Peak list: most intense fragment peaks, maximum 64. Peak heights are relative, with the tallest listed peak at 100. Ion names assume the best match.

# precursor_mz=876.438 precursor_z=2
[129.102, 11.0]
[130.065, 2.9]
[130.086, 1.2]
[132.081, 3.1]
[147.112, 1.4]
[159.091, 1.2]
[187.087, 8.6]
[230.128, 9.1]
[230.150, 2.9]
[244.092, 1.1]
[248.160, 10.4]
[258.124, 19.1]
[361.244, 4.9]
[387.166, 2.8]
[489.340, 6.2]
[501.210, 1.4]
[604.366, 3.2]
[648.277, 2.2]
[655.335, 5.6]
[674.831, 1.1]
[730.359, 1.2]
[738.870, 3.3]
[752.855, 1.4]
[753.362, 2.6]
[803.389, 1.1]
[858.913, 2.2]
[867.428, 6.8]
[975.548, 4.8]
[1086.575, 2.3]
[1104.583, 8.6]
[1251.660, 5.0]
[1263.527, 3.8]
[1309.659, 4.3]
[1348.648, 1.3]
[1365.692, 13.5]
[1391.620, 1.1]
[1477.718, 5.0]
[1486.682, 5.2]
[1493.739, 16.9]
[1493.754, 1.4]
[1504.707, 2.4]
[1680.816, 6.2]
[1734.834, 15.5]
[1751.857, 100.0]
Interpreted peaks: 147.112 [y1 +K] | 248.160 [y2 +T] | 361.244 [y3 +L] | 489.340 [y4 +K] | 604.366 [y5 +D] | 975.548 [y8 +ENK] | 1104.583 [y9 +E] | 1251.660 [y10 +F] | 1365.692 [y11 +N] | 1680.816 [y13 +WE] | 258.124 [b2 +AW] | 387.166 [b3 +E] | 501.210 [b4 +N] | 648.277 [b5 +F] | 1263.527 [b10] | 1391.620 [b11 +K] | 1504.707 [b12 +L] | 752.855 [b12++] | 803.389 [b13++ +T] | 129.102 [y1-H2O] | 130.086 [y1-NH3] | 230.150 [y2-H2O] | 1086.575 [y9-H2O] | 1477.718 [y12-NH3] | 738.870 [y12-H2O++] | 1486.682 [b12-H2O] | 230.128 [a2] | 867.428 [prec-H2O++] | 1751.857 [prec] | 244.092 [EN internal] | 159.091 [Imm-W]
Rank 1: AWENFEENKDKLTK [99%]
Formula: C78H118N20O26 | Matched intensity: 79% | Cleavages seen: 11 of 13 | Source protein: Uncharacterized protein (NEMVEDRAFT_v1g248130, A7SYQ0) | Protein's organism: Nematostella vectensis | Precursor neutral mass: 1750.861 Da | Residues whose order the peaks leave open: E7-K9

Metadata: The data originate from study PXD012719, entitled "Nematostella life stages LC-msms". Sample source (organism): Nematostella vectensis. Digested with trypsin. For these measurements the instrument was Q Exactive. Processing: isotope clusters collapsed and converted to charge 1; other peaks left as measured.